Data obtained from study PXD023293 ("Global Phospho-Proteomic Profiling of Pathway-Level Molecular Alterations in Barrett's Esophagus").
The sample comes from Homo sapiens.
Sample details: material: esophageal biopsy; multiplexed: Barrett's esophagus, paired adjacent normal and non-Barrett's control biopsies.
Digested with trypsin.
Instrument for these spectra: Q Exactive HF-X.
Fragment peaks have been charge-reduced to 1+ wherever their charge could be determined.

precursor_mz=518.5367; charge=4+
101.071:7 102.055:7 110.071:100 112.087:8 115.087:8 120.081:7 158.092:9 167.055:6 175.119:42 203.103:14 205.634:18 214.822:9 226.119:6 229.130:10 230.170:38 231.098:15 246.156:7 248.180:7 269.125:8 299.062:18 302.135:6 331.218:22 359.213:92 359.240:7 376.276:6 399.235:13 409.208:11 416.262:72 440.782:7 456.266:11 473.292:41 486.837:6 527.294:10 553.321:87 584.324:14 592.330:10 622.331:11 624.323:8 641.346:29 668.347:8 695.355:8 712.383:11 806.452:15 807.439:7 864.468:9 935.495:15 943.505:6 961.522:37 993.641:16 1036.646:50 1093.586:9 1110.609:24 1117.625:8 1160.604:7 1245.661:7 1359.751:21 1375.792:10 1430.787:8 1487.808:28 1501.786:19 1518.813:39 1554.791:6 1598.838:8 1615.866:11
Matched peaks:
* 110.07 = H immonium
* 359.21 = b1
* 553.32 = y5
* 416.26 = y4
* 175.12 = y1
* 1518.81 = b12
* 230.17 = tag ion
* 961.52 = y9
* 641.35 = b4
* 1487.81 = y14
* 1110.61 = b8
* 331.22 = a1
* 1359.75 = y12
* 1501.79 = b12-NH3
* 584.32 = b3
* 399.24 = y4-NH3
* 456.27 = b2
* 712.38 = b5
* 1615.87 = y15
* 409.21 = internal-PPVD
* 229.13 = y2-NH3
* 864.47 = y8
* 158.09 = y1-NH3
* 1093.59 = b8-NH3
* 1117.63 = y10
* 668.35 = y6
* 1598.84 = y15-NH3
* 624.32 = b4-NH3
* 112.09 = R-NH3 immonium
* 1430.79 = y13
* 695.36 = b5-NH3
* 101.07 = Q immonium
* 359.24 = y3
* 246.16 = y2
* 102.06 = E immonium
* 226.12 = internal-PQ
* 943.51 = y9-H2O
ID: [TMT6plex]-EPQGALERPPVDHGLAR (prob. 99%)
PTMs: a TMT 6/10/11-plex tag on the N-terminus | Precursor error: +0.2 ppm | Bonds covered: 14 of 16 | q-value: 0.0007 | Organism: Homo sapiens | Precursor neutral mass: 2070.118 Da | Stretches of unproven order: L6-E7, P10-V11